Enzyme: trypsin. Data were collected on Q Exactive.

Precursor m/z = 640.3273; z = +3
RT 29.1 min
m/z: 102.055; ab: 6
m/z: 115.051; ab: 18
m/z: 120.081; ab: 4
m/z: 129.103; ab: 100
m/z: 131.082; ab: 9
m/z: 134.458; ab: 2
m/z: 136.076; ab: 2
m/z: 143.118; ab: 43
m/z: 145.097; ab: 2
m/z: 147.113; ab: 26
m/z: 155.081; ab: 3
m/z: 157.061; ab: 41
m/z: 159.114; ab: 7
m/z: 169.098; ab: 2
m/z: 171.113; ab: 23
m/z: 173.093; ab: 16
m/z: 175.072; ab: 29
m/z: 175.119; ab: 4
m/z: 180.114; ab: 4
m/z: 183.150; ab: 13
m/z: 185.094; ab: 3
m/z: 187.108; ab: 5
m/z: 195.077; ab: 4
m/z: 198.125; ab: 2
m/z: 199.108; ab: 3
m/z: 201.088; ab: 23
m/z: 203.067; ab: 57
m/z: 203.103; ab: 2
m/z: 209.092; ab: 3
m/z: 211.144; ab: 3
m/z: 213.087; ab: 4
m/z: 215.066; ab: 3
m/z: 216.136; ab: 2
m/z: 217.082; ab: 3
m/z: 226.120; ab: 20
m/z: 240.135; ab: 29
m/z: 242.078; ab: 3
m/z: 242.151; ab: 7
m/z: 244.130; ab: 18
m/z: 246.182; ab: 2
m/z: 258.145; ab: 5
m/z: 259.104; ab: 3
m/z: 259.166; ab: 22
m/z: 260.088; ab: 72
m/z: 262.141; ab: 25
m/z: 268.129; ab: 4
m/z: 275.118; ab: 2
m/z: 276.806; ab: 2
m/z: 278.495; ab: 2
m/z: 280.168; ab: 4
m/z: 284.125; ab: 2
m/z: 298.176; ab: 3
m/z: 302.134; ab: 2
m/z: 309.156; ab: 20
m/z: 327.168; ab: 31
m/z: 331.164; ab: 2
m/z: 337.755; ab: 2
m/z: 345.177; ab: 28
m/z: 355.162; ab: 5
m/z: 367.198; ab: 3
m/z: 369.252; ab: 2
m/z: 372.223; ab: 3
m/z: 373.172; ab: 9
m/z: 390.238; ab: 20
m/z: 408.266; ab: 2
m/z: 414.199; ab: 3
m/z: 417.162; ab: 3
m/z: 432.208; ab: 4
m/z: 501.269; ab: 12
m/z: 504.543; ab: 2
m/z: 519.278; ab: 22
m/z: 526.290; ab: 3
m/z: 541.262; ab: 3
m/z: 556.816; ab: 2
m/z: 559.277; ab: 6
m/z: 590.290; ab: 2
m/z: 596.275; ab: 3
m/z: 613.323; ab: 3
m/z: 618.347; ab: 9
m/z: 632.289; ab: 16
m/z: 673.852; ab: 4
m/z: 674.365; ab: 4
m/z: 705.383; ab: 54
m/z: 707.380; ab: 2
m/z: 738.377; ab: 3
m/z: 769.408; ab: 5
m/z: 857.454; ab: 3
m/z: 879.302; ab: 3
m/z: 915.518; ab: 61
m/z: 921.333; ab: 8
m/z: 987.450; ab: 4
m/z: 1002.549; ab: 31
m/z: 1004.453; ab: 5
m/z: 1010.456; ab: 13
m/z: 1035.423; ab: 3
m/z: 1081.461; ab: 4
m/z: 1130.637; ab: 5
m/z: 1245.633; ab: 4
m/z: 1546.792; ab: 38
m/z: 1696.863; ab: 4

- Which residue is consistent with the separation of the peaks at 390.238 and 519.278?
  Delta = 129.040; match: glutamate (E) (residue mass 129.043).

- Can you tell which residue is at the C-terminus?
  K (lysine).

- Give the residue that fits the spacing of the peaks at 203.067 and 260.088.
  The gap equals 57.021 and corresponds to glycine (G), which has a residue mass of 57.021.

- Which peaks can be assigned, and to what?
  147.113 y1 +K, 262.141 y2 +D, 390.238 y3 +K, 519.278 y4 +E, 618.347 y5 +V, 705.383 y6 +S, 915.518 y8 +PI, 1002.549 y9 +S, 1130.637 y10 +K, 738.377 y13++ +ETD, 1546.792 y14 +A, 203.067 b2 +SD, 260.088 b3 +G, 373.172 b4 +I, 1004.453 b10, 129.103 y1-H2O, 244.130 y2-H2O, 372.223 y3-H2O, 187.108 y3-NH3++, 501.269 y4-H2O, 556.816 y10-H2O++, 242.078 b3-H2O, 355.162 b4-H2O, 175.072 a2, 345.177 a4, 143.118 int GI-CO, 171.113 int GI, 173.093 int AE-CO, 183.150 int PI-CO, 185.094 int SP, 198.125 int KS-H2O, 201.088 int AE, 211.144 int PI, 216.136 int KS, 217.082 int TD, 240.135 int EK-H2O, 242.151 int GIA, 258.145 int EK, 280.168 int SPI-H2O, 284.125 int AET-H2O, 298.176 int SPI, 302.134 int AET, 331.164 int DKS, 417.162 int AETD, 432.208 int TDKS, 526.290 int PISVE, 102.055 immonium E

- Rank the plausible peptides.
  SDGIAETDKSPISVEKDK
Estimated confidence: confident, 99%

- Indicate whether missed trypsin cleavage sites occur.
  2: after K9 and K16.